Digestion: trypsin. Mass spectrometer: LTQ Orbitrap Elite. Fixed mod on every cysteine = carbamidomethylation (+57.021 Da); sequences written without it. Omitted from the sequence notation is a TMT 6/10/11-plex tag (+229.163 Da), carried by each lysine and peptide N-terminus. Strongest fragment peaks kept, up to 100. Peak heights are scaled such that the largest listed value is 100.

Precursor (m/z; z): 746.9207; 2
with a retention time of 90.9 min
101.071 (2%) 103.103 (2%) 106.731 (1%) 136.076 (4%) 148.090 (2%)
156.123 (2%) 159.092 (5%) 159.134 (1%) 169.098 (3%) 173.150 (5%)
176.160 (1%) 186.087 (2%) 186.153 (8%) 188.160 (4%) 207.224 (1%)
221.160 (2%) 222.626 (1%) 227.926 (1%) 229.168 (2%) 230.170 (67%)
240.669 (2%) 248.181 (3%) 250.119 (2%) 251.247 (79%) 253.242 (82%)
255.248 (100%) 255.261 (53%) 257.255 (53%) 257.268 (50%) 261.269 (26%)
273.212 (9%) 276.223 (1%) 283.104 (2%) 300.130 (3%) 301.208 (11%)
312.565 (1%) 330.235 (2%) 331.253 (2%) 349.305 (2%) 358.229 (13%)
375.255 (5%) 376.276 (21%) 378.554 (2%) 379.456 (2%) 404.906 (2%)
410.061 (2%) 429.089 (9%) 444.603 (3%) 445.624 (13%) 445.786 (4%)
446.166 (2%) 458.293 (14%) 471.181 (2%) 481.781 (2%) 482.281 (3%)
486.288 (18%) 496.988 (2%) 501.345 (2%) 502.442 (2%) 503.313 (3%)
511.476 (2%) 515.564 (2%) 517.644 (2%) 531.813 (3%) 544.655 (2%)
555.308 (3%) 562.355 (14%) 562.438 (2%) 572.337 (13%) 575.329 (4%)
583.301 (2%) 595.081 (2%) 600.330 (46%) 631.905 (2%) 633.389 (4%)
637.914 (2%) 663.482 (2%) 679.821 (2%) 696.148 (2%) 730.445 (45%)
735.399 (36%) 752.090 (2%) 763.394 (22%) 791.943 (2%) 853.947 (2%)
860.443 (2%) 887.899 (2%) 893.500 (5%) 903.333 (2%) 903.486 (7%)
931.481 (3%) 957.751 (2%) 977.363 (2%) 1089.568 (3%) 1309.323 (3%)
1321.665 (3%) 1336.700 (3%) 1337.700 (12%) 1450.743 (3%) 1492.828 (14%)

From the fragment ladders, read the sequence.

Neutral mass 1491.827 Da (precursor m/z 746.9207, 2+).

Take water plus a proton (19.018) as the start and read the y series from the C-terminus:
y1 376.276: +357.258 = K(+229.16)
y2 562.355: +186.079 = W
y3 633.389: +71.034 = A
y4 730.445: +97.056 = P
y5 893.500: +163.055 = Y
Difference between MH+ and the last y ion: 599.33 = a gap (residues unknown)

Starting from a proton (1.007), the b series reads from the N-terminus:
b1 301.208: +300.201 = A with the terminal +229.16
b2 358.229: +57.021 = G
b3 486.288: +128.059 = Q
b4 600.330: +114.042 = N
b5 763.394: +163.064 = Y
b6 860.443: +97.049 = P
b7 931.481: +71.038 = A
Remainder from the last b ion to MH+ minus water: 543.34 = a gap that may be K(+229.16) + W (this step gives no order)

Calculated mass 1491.824 Da; matched peptide AGQNYPAWK.

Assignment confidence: almost certain, 99%
Peak labels: 230.17: tag ion, 600.33: b(4), 730.45: y(4), 735.40: a(5), 763.39: b(5), 376.28: y(1), 486.29: b(3), 1492.83: precursor, 562.36: y(2), 458.29: a(3), 358.23: b(2), 572.34: a(4), 301.21: b(1), 273.21: a(1), 903.49: a(7), 893.50: y(5), 159.09: immonium W, 633.39: y(3), 136.08: immonium Y, 931.48: b(7), 300.13: internal GQN, 583.30: b(4)-NH3, 860.44: b(6), 330.24: a(2), 101.07: immonium Q